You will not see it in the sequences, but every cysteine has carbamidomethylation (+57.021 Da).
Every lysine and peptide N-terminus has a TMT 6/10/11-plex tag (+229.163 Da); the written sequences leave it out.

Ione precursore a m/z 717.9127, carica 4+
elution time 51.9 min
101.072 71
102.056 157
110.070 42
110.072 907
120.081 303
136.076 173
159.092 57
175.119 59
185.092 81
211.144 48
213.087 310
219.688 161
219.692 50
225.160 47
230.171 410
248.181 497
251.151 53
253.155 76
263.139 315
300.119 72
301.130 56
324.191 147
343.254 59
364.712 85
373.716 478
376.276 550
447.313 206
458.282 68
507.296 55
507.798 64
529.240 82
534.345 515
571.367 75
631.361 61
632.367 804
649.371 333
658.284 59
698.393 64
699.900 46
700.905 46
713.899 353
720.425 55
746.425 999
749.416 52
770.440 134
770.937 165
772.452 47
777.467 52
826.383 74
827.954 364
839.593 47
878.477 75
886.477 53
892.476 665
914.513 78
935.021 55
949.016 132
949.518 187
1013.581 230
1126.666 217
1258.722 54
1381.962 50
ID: DILATNGVIHYIDELLIPDSAK (prob. 0.99)
Elemental formula: C125[13C]8H216N28[15N]2O39
Error: +5.8 ppm
Explained intensity: 76%
Backbone bonds with an ion: 16 of 21
Species: Homo sapiens
Measured neutral mass: 2867.622 Da
Residues whose order the peaks leave open: D1-I2, A4-G7
Annotated peaks:
- y1+, 376.276
- y2+, 447.313
- y3+, 534.345
- y4+, 649.371
- y5+, 746.425
- y5++, 373.716
- b2+, 458.282
- b3+, 571.367
- b7+, 914.513
- b8+, 1013.581
- b9+, 1126.666
- b10++, 632.367
- b11++, 713.899
- b12++, 770.440
- b13++, 827.954
- b14++, 892.476
- b15++, 949.016
- y4-H2O+, 631.361
- y5-H2O++, 364.712
- internal PD-CO, 185.092
- internal IP, 211.144
- internal PD, 213.087
- internal IH, 251.151
- internal PDS, 300.119
- internal HY, 301.130
- internal HYID, 529.240
- Imm-E, 102.056
- Imm-H, 110.072
- Imm-Y, 136.076
- intact tag, 230.171
- b12++ isotope, 770.937
- b15++ isotope, 949.518

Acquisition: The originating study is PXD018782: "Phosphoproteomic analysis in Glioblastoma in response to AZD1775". The sample comes from Homo sapiens. Cleaved with trypsin. Tandem mass spectra were obtained by HCD.